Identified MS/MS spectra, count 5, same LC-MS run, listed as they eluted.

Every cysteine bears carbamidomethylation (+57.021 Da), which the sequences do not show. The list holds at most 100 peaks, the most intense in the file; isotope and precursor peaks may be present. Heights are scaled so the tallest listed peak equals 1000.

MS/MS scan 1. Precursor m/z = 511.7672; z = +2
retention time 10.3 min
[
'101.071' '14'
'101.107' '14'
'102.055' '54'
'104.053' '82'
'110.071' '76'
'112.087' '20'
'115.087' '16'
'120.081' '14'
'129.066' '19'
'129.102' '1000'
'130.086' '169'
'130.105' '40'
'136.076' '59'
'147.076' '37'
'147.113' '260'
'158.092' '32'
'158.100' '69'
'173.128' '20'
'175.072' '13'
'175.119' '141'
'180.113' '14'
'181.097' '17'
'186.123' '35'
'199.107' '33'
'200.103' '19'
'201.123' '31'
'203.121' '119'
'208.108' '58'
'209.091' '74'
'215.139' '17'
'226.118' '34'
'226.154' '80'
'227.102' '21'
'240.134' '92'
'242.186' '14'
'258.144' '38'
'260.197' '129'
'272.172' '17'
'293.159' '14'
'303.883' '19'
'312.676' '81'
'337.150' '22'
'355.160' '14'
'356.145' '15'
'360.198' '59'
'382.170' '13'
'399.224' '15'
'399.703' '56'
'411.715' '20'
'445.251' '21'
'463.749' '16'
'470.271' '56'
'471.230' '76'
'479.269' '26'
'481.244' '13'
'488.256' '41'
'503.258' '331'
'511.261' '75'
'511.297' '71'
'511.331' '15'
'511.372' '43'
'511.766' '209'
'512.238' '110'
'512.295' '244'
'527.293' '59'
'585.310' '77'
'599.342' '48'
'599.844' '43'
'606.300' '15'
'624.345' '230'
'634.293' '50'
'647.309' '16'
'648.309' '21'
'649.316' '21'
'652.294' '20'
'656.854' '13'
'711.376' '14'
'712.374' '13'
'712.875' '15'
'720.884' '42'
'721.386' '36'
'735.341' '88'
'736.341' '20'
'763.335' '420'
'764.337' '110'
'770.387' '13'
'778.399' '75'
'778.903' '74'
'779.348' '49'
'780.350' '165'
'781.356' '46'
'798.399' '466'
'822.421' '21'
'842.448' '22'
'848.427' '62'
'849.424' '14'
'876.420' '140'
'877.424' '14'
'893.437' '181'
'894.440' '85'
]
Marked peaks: 147.113 y1 +K, 260.197 y2 +L, 200.103 b2 +AQ, 471.230 b4 +RD, 634.293 b5 +Y, 763.335 b6 +E, 382.170 b6++, 876.420 b7 +L, 129.102 y1-H2O, 130.086 y1-NH3, 242.186 y2-H2O, 649.316 y5-H2O, 606.300 a5, 735.341 a6, 848.427 a7, 503.258 precursor-NH3++, 511.766 precursor++, 101.071 immonium Q, 101.107 immonium K, 102.055 immonium E, 112.087 immonium R-NH3, 136.076 immonium Y, 130.105 y1-H2O M+1, 736.341 a6 M+1, 764.337 b6 M+1, 849.424 a7 M+1, 877.424 b7 M+1
Best hit: AQRDYELK, very strong
PTMs: none | Calculated monoisotopic mass: 1021.5193 Da | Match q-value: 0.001

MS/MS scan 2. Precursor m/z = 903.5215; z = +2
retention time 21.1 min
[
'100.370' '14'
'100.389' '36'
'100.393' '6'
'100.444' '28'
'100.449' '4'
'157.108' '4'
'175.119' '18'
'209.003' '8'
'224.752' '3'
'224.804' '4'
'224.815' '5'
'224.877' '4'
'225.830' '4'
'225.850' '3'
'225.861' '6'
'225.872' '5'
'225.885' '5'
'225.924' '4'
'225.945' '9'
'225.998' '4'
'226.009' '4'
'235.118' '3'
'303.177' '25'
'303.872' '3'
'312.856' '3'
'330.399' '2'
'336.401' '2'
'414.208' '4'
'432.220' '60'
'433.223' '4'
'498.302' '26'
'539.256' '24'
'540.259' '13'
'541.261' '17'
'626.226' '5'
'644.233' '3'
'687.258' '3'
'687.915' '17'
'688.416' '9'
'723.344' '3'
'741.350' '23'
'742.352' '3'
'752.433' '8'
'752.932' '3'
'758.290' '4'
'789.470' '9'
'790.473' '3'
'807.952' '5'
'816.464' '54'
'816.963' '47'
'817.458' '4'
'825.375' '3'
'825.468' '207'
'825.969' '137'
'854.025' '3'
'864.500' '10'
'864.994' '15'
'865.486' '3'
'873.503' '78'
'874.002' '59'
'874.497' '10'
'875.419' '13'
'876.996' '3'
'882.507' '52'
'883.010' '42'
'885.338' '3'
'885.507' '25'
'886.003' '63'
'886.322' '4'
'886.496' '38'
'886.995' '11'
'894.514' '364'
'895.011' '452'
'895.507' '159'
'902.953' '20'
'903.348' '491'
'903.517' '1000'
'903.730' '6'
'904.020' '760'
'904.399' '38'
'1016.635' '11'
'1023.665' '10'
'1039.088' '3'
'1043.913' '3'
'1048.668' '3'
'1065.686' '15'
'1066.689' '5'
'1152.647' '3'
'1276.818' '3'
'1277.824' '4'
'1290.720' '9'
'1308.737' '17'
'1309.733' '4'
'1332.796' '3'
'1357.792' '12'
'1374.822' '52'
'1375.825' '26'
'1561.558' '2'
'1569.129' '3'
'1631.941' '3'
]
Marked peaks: 175.119 y1 +R, 303.177 y2 +Q, 432.220 y3 +E, 741.350 y6 +PPD, 1308.737 y11, 825.468 y14++ +IVE, 498.302 b4, 1065.686 b9, 1374.822 b12 +PPD, 687.915 b12++, 752.433 b13++ +E, 816.464 b14++ +Q, 157.108 y1-H2O, 414.208 y3-H2O, 723.344 y6-H2O, 1290.720 y11-H2O, 1048.668 b9-NH3, 1357.792 b12-NH3, 807.952 b14-NH3++, 894.514 precursor-H2O++, 895.011 precursor-NH3++, 903.517 precursor++, 433.223 y3 M+1, 688.416 b12++ M+1, 742.352 y6 M+1, 752.932 b13++ M+1, 816.963 b14++ M+1, 817.458 b14++ M+2, 825.969 y14++ M+1, 895.507 precursor-NH3++ M+1, 904.020 precursor++ M+1, 1066.689 b9 M+1, 1309.733 y11 M+1, 1375.825 b12 M+1
Best hit: RIVEGILKRPPDEQR, strong
PTMs: none | Calculated monoisotopic mass: 1805.0272 Da | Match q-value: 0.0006

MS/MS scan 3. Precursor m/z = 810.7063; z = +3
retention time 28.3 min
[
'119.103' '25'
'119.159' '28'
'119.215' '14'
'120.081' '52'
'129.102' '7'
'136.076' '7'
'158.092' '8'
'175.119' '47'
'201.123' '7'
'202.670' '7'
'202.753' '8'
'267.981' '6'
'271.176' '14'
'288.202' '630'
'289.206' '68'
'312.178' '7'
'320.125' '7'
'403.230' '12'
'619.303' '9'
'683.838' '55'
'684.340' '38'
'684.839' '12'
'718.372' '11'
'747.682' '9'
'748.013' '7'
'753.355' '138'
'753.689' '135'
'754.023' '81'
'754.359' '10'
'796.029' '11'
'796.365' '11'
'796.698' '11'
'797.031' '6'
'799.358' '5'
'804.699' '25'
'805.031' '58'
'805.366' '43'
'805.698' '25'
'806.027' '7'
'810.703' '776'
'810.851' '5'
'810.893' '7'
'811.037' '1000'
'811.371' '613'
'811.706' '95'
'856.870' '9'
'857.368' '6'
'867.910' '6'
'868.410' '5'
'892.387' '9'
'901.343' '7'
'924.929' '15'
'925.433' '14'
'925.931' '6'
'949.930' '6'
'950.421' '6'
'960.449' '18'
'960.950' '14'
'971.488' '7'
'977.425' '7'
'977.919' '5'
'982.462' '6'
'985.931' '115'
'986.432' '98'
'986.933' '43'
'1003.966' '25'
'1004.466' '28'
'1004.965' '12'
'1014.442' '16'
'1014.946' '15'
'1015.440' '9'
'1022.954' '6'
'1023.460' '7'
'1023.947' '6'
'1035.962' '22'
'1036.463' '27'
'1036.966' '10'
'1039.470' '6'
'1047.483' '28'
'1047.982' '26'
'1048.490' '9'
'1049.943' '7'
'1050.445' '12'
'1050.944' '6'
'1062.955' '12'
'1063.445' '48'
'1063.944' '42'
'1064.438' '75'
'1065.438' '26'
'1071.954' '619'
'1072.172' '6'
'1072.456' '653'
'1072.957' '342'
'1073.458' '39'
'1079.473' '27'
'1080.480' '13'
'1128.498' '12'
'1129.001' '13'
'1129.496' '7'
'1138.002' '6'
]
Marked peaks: 175.119 y1 +R, 288.202 y2 +L, 403.230 y3 +D, 619.303 y5 +SE, 718.372 y6 +V, 683.838 y11++, 753.355 y19+++, 320.125 b3 +GDF, 1064.438 b10, 856.870 b15++, 1014.442 b18++ +VSE, 1071.954 b19++ +D, 1128.498 b20++ +L, 158.092 y1-NH3, 271.176 y2-NH3, 971.488 y8-NH3, 867.910 y14-NH3++, 924.929 y15-NH3++, 960.449 y16-NH3++, 1003.966 y17-NH3++, 1047.483 y18-NH3++, 1062.955 b19-H2O++, 1063.445 b19-NH3++, 804.699 precursor-H2O+++, 805.031 precursor-NH3+++, 810.703 precursor+++, 120.081 immonium F, 136.076 immonium Y, 289.206 y2 M+1, 684.340 y11++ M+1, 684.839 y11++ M+2, 753.689 y19+++ M+1, 754.023 y19+++ M+2, 754.359 y19+++ M+3, 805.366 precursor-NH3+++ M+1, 805.698 precursor-NH3+++ M+2, 806.027 precursor-NH3+++ M+3, 811.037 precursor+++ M+1, 811.371 precursor+++ M+2, 811.706 precursor+++ M+3, 857.368 b15++ M+1, 868.410 y14-NH3++ M+1, 925.433 y15-NH3++ M+1, 925.931 y15-NH3++ M+2, 960.950 y16-NH3++ M+1, 1004.466 y17-NH3++ M+1, 1004.965 y17-NH3++ M+2, 1014.946 b18++ M+1, 1015.440 b18++ M+2, 1047.982 y18-NH3++ M+1, 1048.490 y18-NH3++ M+2, 1063.944 b19-NH3++ M+1, 1065.438 b10 M+1, 1072.456 b19++ M+1, 1072.957 b19++ M+2, 1073.458 b19++ M+3, 1129.001 b20++ M+1, 1129.496 b20++ M+2
Best hit: GDFSSANNRDNTYNRVSEDLR, strong
PTMs: none | Calculated monoisotopic mass: 2429.0956 Da | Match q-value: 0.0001

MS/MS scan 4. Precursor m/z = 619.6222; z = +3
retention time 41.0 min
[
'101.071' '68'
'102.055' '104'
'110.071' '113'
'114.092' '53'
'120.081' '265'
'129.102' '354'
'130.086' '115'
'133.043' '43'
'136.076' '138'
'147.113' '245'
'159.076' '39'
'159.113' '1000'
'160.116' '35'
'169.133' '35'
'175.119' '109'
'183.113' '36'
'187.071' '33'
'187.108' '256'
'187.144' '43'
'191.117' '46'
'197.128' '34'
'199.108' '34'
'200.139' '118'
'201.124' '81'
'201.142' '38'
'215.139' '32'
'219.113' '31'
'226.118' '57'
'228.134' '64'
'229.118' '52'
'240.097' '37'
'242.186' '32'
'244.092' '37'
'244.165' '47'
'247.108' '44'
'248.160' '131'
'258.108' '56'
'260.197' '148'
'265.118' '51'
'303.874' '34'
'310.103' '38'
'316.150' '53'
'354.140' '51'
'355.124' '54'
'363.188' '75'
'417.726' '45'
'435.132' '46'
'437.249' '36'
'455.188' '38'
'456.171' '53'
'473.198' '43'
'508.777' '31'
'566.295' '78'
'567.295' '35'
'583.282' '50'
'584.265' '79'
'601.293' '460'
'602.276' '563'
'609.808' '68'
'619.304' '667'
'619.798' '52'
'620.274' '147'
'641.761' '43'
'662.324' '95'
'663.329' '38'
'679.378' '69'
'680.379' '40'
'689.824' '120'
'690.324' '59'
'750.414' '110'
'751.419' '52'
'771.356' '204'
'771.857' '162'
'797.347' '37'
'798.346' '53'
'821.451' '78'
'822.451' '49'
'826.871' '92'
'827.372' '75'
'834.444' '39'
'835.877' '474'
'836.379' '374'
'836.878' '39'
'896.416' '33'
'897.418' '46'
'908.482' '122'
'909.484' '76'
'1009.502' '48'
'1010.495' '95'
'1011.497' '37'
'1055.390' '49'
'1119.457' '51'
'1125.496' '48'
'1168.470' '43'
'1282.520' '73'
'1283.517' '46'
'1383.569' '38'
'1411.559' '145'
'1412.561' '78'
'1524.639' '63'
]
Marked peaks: 147.113 y1 +K, 260.197 y2 +L, 508.777 y8++, 609.808 y10++ +AM, 689.824 y11++ +C, 771.356 y12++ +Y, 835.877 y13++ +E, 187.108 b2 +SV, 316.150 b3 +E, 129.102 y1-H2O, 130.086 y1-NH3, 601.293 y10-NH3++, 826.871 y13-H2O++, 159.113 a2, 102.055 immonium E, 133.043 immonium C(cam), 136.076 immonium Y, 160.116 a2 M+1, 690.324 y11++ M+1, 771.857 y12++ M+1, 827.372 y13-H2O++ M+1, 836.379 y13++ M+1, 836.878 y13++ M+2
Best hit: SVEYCAMRDEINELK, very strong
PTMs: only the fixed ones | Calculated monoisotopic mass: 1855.8444 Da | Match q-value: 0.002
Looks chimeric with: KIHTEPQLSAALEYVR (3+, m/z 619.01): 175.119 y1, 242.186 b2, 437.249 y3, 566.295 y4, 679.378 y5, 750.414 y6, 821.451 y7, 834.444 b7, 908.482 y8

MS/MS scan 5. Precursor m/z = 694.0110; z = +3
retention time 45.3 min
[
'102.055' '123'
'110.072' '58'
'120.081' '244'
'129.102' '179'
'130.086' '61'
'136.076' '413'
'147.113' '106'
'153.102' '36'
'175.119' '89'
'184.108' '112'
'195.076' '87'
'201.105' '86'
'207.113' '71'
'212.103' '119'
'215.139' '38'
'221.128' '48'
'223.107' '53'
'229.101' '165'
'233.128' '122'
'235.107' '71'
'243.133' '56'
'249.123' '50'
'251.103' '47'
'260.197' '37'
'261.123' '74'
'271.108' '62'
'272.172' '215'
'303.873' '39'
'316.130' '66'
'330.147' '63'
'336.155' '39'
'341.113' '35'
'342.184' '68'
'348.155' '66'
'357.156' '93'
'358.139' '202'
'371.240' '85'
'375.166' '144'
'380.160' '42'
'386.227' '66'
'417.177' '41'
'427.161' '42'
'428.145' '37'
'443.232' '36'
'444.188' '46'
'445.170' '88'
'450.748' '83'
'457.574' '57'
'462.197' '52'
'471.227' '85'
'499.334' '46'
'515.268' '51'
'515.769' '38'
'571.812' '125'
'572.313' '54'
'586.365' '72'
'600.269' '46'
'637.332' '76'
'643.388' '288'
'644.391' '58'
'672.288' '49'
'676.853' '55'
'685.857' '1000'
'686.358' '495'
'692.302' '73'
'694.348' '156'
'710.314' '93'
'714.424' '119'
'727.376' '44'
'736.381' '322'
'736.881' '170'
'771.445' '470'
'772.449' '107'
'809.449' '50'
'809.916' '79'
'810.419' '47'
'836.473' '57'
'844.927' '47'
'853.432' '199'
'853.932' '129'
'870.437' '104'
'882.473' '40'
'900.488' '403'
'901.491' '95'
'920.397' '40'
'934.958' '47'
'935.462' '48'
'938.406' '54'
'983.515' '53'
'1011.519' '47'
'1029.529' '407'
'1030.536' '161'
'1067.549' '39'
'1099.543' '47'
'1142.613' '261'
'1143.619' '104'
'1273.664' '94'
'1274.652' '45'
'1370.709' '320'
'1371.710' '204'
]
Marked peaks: 175.119 y1 +R, 272.172 y2 +P, 371.240 y3 +V, 499.334 y4 +K, 586.365 y5 +S, 643.388 y6 +G, 714.424 y7 +A, 771.445 y8 +G, 386.227 y8++, 900.488 y9 +E, 450.748 y9++, 1029.529 y10 +E, 515.268 y10++, 1142.613 y11 +L, 571.812 y11++, 1273.664 y12 +M, 637.332 y12++, 1370.709 y13 +P, 685.857 y13++, 736.381 y14++ +T, 809.916 y15++ +F, 853.432 y16++ +S, 934.958 y17++ +Y, 212.103 b2 +NP, 375.166 b3 +Y, 462.197 b4 +S, 710.314 b6 +FT, 938.406 b8 +PM, 882.473 y9-H2O, 1011.519 y10-H2O, 676.853 y13-H2O++, 727.376 y14-H2O++, 195.076 b2-NH3, 357.156 b3-H2O, 358.139 b3-NH3, 444.188 b4-H2O, 445.170 b4-NH3, 692.302 b6-H2O, 920.397 b8-H2O, 184.108 a2, 201.105 int. PM-CO, 207.113 int. SF-CO, 215.139 int. LE-CO, 221.128 int. FT-CO, 223.107 int. YS-CO, 229.101 int. PM, 233.128 int. PY-CO, 235.107 int. SF, 243.133 int. LE, 249.123 int. FT, 251.103 int. YS, 261.123 int. PY, 330.147 int. TPM, 336.155 int. SFT, 342.184 int. PML, 348.155 int. PYS, 443.232 int. TPML, 471.227 int. PMLE, 600.269 int. PMLEE, 102.055 immonium E, 120.081 immonium F, 136.076 immonium Y, 515.769 y10++ M+1, 572.313 y11++ M+1, 644.391 y6 M+1, 686.358 y13++ M+1, 736.881 y14++ M+1, 772.449 y8 M+1, 810.419 y15++ M+1, 853.932 y16++ M+1, 901.491 y9 M+1, 935.462 y17++ M+1, 1030.536 y10 M+1, 1143.619 y11 M+1, 1371.710 y13 M+1
Best hit: NPYSFTPMLEEGAGSKVPR, very strong
PTMs: none | Calculated monoisotopic mass: 2079.0095 Da | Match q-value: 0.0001

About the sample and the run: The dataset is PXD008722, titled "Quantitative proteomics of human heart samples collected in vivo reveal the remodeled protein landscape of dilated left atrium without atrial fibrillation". Source species: Homo sapiens. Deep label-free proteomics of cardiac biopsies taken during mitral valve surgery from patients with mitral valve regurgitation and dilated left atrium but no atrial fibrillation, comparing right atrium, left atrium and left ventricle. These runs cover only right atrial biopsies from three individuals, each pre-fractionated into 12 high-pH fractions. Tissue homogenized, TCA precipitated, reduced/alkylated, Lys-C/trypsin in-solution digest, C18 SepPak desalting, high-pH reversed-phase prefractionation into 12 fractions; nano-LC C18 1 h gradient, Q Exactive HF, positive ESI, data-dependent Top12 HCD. Experimental condition: material: right atrium biopsy; clinical group: mitral valve regurgitation; fraction: 10. Proteolytic enzyme: trypsin. Tandem mass spectra were obtained by HCD.